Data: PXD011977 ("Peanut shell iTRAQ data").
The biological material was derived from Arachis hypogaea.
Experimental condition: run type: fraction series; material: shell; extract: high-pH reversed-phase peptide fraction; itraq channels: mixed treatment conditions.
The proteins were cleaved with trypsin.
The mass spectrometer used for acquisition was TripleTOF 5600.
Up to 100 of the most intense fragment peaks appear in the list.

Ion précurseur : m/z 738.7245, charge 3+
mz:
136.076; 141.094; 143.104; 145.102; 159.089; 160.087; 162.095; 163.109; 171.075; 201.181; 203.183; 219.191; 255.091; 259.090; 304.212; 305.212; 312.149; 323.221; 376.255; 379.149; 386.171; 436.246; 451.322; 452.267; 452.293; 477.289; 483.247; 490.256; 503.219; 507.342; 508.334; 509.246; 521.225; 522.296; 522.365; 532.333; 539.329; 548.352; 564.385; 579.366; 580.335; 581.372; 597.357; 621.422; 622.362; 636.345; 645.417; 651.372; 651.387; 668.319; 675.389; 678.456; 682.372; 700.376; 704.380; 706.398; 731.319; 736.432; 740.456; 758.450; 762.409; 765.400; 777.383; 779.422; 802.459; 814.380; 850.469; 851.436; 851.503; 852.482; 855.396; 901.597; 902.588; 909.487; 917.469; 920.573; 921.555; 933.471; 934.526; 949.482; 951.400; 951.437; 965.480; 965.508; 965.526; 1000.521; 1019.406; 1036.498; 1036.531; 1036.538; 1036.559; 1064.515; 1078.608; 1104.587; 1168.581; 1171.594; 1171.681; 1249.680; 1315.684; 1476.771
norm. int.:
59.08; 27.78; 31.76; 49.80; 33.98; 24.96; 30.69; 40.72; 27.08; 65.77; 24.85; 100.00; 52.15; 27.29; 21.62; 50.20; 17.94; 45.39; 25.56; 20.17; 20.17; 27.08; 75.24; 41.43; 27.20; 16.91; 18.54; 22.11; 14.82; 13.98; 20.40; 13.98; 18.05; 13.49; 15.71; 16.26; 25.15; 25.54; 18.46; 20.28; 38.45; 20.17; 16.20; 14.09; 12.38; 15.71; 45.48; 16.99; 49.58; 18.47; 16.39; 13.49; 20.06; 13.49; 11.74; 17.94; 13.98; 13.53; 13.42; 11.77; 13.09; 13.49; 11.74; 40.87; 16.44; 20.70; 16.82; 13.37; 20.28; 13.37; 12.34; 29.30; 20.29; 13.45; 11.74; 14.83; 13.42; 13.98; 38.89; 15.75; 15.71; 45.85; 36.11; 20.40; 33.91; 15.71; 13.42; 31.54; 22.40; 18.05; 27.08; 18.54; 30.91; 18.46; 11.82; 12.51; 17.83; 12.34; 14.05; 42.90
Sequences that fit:
1. (+304.21)-FQAQADAVNLIC(+57.02)GAK(+304.21): strong
Modified residues: an iTRAQ 8-plex tag on the N-terminus, carbamidomethylation on C12 and an iTRAQ 8-plex tag on K15
Formula: C83[13C]14H160N26[15N]2O28S
Error: -25.8 ppm
Intensity explained: 14%
Cleavages seen: 10 of 14
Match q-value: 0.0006
Protein's organism: Arachis hypogaea
Residues the ladder does not order: F1-Q2, V8-L10, I11-C12
Matched peaks: 305.212 = cleaved tag; 451.322 = y1; 522.365 = y2; 579.366 = y3; 580.335 = b2; 651.372 = b3; 762.409 = b4-NH3; 779.422 = b4; 850.469 = b5; 852.482 = y5; 965.508 = b6; 1036.538 = b7